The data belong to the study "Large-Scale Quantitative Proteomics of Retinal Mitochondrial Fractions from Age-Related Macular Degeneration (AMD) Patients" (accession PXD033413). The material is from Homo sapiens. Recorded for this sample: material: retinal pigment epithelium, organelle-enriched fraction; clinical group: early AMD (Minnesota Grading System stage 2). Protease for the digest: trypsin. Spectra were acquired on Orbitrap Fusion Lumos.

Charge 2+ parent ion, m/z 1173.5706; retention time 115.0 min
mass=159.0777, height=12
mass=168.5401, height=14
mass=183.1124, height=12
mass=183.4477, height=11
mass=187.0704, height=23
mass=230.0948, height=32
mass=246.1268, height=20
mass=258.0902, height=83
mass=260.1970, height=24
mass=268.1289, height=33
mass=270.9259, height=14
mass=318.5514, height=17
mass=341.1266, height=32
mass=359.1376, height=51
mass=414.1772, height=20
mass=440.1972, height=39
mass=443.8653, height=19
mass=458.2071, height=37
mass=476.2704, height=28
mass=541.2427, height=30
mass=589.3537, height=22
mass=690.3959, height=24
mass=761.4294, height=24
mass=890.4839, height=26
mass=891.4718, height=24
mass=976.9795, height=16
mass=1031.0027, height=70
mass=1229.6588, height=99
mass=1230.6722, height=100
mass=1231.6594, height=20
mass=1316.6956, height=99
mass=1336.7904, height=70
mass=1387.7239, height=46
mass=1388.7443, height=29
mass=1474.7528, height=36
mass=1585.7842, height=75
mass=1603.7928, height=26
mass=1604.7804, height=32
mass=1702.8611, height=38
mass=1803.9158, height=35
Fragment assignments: 260.20 (y2); 476.27 (y4); 589.35 (y5); 690.40 (y6); 761.43 (y7); 890.48 (y8); 1229.66 (y11); 1316.70 (y12); 1387.72 (y13); 1474.75 (y14); 1603.79 (y15); 1702.86 (y16); 1803.92 (y17); 1031.00 (y19 2+); 187.07 (b2); 1585.78 (y15-H2O); 268.13 (b3-H2O); 159.08 (a2); 230.09 (int PC(+57.02)-CO); 258.09 (int PC(+57.02)); 341.13 (int PC(+57.02)T-H2O); 359.14 (int PC(+57.02)T); 458.21 (int VPC(+57.02)T); 1230.67 (y11 iso1)
Assignment: GEVPC(+57.02)TVT(+27.99)SASPLEEATLSELK, 85%
Chemical formula: C99H164N24O39S
Share of listed intensity explained: 74%
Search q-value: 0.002
Protein match: ATP synthase peripheral stalk subunit OSCP, mitochondrial (ATP5PO, P48047)
Taxon: Homo sapiens